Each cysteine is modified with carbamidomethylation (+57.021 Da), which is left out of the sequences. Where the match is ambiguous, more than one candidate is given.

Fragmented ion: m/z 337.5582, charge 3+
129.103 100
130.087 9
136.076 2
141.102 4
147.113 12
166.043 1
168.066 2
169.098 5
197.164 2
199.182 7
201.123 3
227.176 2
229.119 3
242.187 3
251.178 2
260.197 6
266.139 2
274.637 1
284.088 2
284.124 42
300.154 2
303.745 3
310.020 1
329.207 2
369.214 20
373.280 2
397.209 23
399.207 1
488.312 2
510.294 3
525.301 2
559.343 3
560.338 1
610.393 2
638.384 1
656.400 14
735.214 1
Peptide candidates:
* LLKPADIIK	high
Monoisotopic mass: 1009.6536 Da; Precursor error: -0.8 ppm; Backbone bonds with an ion: 7 of 8; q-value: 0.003; Precursor neutral mass: 1009.653 Da
Fragment ions:
ion	m/z
y1-H2O	129.10
y6	656.40
y1	147.11
y1-NH3	130.09
a2	199.18
y2	260.20
y5	559.34
y2-H2O	242.19
y3	373.28
b2	227.18
y4	488.31
a6	610.39
b6	638.38

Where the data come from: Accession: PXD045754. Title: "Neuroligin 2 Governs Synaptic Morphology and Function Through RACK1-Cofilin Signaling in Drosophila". Organism(s): Drosophila melanogaster. Sample details: extract: affinity pull-down. Proteins were proteolysed with trypsin. MS instrument: Q Exactive | fragmentation: HCD.